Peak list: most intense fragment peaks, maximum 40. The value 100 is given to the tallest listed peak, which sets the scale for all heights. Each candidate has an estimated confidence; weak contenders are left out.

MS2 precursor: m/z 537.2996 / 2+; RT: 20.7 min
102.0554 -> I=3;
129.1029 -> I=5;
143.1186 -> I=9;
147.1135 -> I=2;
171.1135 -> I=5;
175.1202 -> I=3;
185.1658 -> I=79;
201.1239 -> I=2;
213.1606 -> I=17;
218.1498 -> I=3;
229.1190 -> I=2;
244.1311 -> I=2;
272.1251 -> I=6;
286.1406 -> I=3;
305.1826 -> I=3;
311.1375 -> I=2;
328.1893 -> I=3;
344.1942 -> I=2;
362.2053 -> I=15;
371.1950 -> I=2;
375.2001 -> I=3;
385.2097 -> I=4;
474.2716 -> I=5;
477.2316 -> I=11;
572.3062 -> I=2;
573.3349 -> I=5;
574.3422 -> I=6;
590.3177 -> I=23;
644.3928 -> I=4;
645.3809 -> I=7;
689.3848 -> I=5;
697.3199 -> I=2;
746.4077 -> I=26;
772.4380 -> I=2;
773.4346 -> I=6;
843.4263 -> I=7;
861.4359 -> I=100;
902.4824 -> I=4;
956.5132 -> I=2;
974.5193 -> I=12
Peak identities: {"y1 +K": 147.1135, "y2 +A": 218.1498, "y3 +S": 305.1826, "y4 +G": 362.2053, "y5 +D": 477.2316, "y6 +L": 590.3177, "y7 +V": 689.3848, "y8 +G": 746.4077, "y9 +D": 861.4359, "y10 +I": 974.5193, "b2 +VI": 213.1606, "b3 +D": 328.1893, "b4 +G": 385.2097, "y1-H2O": 129.1029, "y2-NH3": 201.1239, "y4-H2O": 344.1942, "y6-H2O": 572.3062, "y9-H2O": 843.4263, "y10-H2O": 956.5132, "a2": 185.1658, "int. ID": 229.1190, "int. DGV": 272.1251, "int. IDG": 286.1406}
Proposed peptide: VIDGVLDGSAK [99%]
Precursor mass error: +7.6 ppm
Explained intensity: 83%
Bonds covered: 10 of 10
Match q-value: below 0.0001
Precursor neutral mass: 1072.585 Da
Order taken from the database: none
Likely also present: GLEQAVVAER (2+, m/z 536.30): b2 171.1135, y1 175.1202, y3 375.2001, y4 474.2716, y5 573.3349, y7 772.4380

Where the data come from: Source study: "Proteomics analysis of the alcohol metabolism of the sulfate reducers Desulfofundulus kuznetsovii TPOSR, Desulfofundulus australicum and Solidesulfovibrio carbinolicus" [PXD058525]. Conditions of this sample: material: cells; genotype: wild type; treatment: electron donor: methanol; dose: 20 mM; medium: sulfate basal medium with cobalt and vitamin B12; time: mid-exponential phase. Digestion: trypsin. Fragmentation was carried out by HCD, with Orbitrap Exploris 480 as the instrument.